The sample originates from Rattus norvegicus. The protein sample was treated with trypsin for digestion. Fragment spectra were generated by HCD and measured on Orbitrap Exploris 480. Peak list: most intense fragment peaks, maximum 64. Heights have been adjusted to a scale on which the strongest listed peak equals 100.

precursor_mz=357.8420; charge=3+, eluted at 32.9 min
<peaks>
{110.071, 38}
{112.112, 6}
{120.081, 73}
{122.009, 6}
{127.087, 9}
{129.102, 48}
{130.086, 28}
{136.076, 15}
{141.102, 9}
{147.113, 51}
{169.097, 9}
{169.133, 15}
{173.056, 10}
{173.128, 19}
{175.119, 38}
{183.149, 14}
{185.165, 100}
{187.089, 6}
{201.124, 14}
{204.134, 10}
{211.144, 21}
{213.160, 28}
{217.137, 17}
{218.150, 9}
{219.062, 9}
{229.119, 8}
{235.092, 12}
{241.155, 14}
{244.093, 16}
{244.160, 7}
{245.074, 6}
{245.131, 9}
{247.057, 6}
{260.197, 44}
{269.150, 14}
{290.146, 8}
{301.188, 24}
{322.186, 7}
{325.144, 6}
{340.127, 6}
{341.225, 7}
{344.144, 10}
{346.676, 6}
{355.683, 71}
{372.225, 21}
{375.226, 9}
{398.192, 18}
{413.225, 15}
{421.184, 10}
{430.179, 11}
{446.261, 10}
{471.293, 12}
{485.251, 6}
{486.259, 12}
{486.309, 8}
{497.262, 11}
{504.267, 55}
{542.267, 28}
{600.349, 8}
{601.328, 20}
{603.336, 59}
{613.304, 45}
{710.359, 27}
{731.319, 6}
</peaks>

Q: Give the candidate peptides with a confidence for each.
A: VLC[Methylthio]PAETHR (99%)

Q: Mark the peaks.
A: 175.119 (y1), 413.225 (y3), 542.267 (y4), 613.304 (y5), 710.359 (y6), 355.683 (y6(2+)), 430.179 (y7(2+)), 213.160 (b2), 346.676 (y6-18(2+)), 344.144 (b3-18), 185.165 (a2), 110.071 (imm(H))